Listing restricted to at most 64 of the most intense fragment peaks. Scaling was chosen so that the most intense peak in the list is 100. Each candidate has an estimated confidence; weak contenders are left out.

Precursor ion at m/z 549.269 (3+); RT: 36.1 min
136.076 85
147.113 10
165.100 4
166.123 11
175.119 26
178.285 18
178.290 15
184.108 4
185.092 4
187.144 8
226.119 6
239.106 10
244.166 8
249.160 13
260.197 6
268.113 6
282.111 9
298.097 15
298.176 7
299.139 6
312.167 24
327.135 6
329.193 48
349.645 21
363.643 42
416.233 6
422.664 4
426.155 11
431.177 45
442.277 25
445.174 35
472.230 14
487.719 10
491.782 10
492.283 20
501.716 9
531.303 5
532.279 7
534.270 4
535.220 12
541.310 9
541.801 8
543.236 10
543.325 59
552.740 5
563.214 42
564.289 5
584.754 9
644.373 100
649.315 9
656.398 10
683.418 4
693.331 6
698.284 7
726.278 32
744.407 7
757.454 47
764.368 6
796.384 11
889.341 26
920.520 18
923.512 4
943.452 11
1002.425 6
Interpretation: C[Carbamidomethyl]HQHYYITTLPGR
Estimated confidence: confident
Elemental formula: C73H108N22O20S | Cleavages seen: 10 of 12 | Taxon: Escherichia coli
Peak annotations: {"y1": 175.119, "y3": 329.193, "y3++": 165.100, "y4": 442.277, "y5": 543.325, "y6": 644.373, "y7": 757.454, "y8": 920.520, "b2": 298.097, "b3": 426.155, "b4": 563.214, "b4++": 282.111, "b5": 726.278, "b5++": 363.643, "b6": 889.341, "b6++": 445.174, "b7": 1002.425, "b7++": 501.716, "y3-NH3": 312.167, "b8-H2O++": 543.236, "a4": 535.220, "a5": 698.284, "int(YY-CO)": 299.139, "int(YY)": 327.135, "imm Y": 136.076}

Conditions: Sample species: Escherichia coli. The protease here was trypsin. For these measurements the instrument was Orbitrap Fusion Lumos.